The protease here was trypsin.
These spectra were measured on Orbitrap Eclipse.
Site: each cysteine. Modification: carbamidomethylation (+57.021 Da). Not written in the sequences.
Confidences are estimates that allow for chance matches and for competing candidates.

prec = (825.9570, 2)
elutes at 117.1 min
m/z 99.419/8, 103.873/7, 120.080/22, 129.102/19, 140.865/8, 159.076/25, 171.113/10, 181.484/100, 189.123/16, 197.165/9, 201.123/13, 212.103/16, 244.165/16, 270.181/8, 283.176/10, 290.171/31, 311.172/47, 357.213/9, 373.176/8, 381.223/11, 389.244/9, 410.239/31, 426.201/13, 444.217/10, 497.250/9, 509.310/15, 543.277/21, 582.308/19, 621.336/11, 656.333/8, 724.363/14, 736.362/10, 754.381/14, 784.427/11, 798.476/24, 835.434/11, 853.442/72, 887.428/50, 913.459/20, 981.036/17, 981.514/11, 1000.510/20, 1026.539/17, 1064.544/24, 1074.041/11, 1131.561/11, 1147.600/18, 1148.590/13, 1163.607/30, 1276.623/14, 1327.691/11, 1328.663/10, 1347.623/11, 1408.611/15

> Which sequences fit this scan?
VAVSADPNVPNVVVTGL
Confidence: 99%
Could also be: -

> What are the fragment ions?
b9 (853.442), internal PNV (311.172), y3 (290.171), b5-H2O (410.239), b12 (1163.607), b11 (1064.544), y8 (798.476), b6 (543.277), y2 (189.123), internal PNVVV (509.310), b8 (754.381), internal DPNV (426.201), internal PNVPNV (621.336), b9-H2O (835.434), b8-H2O (736.362), b2 (171.113), b4 (357.213), y4 (389.244), b3 (270.181)

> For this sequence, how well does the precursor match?
We calculate m/z 825.9567, so the error is +0.4 ppm.